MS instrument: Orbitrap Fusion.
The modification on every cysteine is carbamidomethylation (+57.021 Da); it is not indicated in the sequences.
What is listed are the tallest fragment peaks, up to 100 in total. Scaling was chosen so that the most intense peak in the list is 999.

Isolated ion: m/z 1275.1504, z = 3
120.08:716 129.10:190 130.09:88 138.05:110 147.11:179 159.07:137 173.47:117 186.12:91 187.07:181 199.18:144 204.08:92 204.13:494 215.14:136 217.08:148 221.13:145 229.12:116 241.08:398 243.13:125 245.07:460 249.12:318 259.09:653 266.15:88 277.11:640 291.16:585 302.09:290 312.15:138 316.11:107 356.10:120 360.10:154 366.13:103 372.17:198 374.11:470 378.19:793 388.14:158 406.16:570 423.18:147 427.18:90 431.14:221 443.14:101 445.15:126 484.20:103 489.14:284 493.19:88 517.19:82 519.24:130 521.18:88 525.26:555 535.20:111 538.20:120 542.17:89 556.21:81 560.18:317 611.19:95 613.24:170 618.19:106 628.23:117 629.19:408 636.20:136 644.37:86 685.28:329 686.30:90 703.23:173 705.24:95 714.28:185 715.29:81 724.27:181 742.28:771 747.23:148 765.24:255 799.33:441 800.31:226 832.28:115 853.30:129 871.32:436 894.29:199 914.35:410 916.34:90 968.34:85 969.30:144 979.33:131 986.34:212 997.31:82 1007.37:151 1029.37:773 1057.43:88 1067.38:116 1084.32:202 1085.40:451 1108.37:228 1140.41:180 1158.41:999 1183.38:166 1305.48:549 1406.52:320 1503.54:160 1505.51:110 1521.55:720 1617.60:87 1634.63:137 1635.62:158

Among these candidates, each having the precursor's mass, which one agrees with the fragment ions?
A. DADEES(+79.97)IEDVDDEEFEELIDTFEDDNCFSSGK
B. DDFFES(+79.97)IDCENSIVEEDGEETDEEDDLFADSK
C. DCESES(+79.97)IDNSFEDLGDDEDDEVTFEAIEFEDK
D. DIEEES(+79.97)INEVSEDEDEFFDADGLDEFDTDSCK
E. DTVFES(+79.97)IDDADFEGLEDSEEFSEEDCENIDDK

Answer: A
A count of matched b and y ions gives 21 for A, 1 for B, 1 for C, 2 for D and 2 for E.

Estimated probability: 99%
Marked peaks: immonium F (120.08), y1-H2O (129.10), y1-NH3 (130.09), y1 (147.11), a2 (159.07), y2-H2O (186.12), b2 (187.07), y2 (204.13), int. IE-CO (215.14), int. DT (217.08), int. TF-CO (221.13), int. ID (229.12), int. EE-H2O (241.08), int. IE (243.13), int. DE (245.07), int. TF (249.12), int. EE (259.09), int. EF (277.11), y3 (291.16), b3 (302.09), int. ADE (316.11), int. DEE-H2O (356.10), int. DDE (360.10), int. EEL (372.17), int. DEE (374.11), y4 (378.19), int. EEF-H2O (388.14), int. EEF (406.16), b4 (431.14), int. ADEE (445.15), int. DDEE (489.14), int. DTFE (493.19), int. FEEL (519.24), int. DEEF (521.18), y5 (525.26), int. EEFE (535.20), b5-H2O (542.17), b5 (560.18), b6-H3PO4 (629.19), y6 (685.28), b7-H3PO4 (742.28), y7 (799.33), b8-H3PO4 (871.32), y8 (914.35), b8 (969.30), b9-H3PO4 (986.34), y9 (1029.37), b9 (1084.32), b10-H3PO4 (1085.40), y10-H2O (1140.41), y10 (1158.41), b10 (1183.38), y11 (1305.48), y12 (1406.52), y13-H2O (1503.54), y13 (1521.55), y14-NH3 (1617.60), y14 (1634.63), y14 M+1 (1635.62)